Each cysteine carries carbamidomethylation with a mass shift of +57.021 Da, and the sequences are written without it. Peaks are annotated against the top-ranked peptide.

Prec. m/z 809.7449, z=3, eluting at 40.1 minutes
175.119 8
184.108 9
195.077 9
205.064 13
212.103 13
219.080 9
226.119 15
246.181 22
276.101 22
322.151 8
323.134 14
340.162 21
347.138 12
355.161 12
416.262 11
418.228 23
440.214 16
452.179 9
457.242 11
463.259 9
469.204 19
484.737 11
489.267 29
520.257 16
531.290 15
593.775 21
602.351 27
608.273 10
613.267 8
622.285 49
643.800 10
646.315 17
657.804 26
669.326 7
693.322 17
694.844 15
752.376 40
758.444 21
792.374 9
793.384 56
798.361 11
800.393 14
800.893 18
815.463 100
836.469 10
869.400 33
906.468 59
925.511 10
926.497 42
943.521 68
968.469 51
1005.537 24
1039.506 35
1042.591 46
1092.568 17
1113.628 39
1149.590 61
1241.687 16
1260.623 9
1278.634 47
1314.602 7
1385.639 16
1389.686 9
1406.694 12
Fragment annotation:
246.181: y2+
418.228: y4+
489.267: y5+
602.351: y6+
758.444: y8+
815.463: y9+
943.521: y10+
1042.591: y11+
1113.628: y12+
1241.687: y14+
457.242: b4+
669.326: b6+
798.361: b7+
869.400: b8+
968.469: b9+
484.737: b9++
1039.506: b10+
520.257: b10++
593.775: b11++
622.285: b12++
1314.602: b13+
657.804: b13++
1385.639: b14+
693.322: b14++
925.511: y10-H2O+
926.497: y10-NH3+
463.259: y10-H2O++
226.119: b2-H2O+
440.214: b4-NH3+
184.108: int. NP-CO
205.064: int. M(ox)G
212.103: int. NP
219.080: int. AM(ox)
276.101: int. AM(ox)G
347.138: int. AM(ox)GA
Top hit: KDVNPDEAVAM(ox)GAAVQGGVLAGDVK
Confidence: 99%
Chemical formula: C102H171N29O37S
Precursor error: +0.7 ppm
Share of listed intensity explained: 61%
Bonds covered: 17 of 24
From protein: Chaperone protein DnaK (dnaK, Q7N8Y4)
Precursor neutral mass: 2426.213 Da

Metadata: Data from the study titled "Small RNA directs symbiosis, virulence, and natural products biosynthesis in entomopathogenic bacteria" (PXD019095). Sample source (organism): Photorhabdus laumondii. Digestion: trypsin. Note that the instrument was Q Exactive.